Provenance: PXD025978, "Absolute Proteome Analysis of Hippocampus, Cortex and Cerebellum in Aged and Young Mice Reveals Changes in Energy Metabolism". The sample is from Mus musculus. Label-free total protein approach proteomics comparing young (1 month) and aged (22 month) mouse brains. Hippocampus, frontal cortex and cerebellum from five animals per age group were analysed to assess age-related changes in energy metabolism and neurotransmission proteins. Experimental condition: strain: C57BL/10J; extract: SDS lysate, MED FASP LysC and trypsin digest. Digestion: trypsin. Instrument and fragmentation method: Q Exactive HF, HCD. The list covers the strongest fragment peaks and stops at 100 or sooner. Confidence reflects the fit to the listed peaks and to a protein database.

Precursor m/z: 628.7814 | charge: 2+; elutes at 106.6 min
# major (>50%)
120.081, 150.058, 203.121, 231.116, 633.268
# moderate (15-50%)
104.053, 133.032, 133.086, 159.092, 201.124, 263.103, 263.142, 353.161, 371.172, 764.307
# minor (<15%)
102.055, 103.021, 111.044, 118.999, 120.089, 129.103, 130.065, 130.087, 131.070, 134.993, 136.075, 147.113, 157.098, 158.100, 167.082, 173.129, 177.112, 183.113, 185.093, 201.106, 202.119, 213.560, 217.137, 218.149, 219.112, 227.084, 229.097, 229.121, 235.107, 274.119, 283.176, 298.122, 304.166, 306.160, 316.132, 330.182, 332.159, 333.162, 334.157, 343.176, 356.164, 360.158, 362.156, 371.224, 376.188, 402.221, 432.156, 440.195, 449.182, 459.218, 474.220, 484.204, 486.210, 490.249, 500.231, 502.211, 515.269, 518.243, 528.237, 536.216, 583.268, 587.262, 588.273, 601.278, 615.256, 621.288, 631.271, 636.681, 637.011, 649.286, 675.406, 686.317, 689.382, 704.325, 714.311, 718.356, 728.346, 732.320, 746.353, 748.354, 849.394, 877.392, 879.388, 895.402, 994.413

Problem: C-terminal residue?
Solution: It is methionine (M).

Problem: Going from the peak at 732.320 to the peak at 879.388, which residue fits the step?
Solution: gap=147.068; residue=phenylalanine (F); residue mass=147.068

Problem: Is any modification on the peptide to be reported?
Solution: The answer is no.

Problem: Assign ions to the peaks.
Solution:
150.058 → y1 +M
263.142 → y2 +L
895.402 → y7
231.116 → b2 +MV
362.156 → b3 +M
732.320 → b6 +PSW
879.388 → b7 +F
994.413 → b8 +D
360.158 → y3-H2O
877.392 → y7-H2O
714.311 → b6-H2O
203.121 → a2
334.157 → a3
704.325 → a6
157.098 → internal PS-CO
167.082 → internal PS-H2O
185.093 → internal PS
235.107 → internal FD-CO
263.103 → internal FD
274.119 → internal SW
298.122 → internal MPS-H2O
316.132 → internal MPS
353.161 → internal PSW-H2O
371.172 → internal PSW
376.188 → internal FDL
449.182 → internal WFD
502.211 → internal MPSW
518.243 → internal PSWF
536.216 → internal SWFD
633.268 → internal PSWFD
746.353 → internal PSWFDL
104.053 → imm M
120.081 → imm F
159.092 → imm W

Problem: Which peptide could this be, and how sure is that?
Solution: MVMPSWFDLM
Confidence: high

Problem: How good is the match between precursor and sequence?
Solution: The calculated m/z is 628.7793, so the error is +3.4 ppm.

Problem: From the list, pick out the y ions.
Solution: y1, y2 and y7.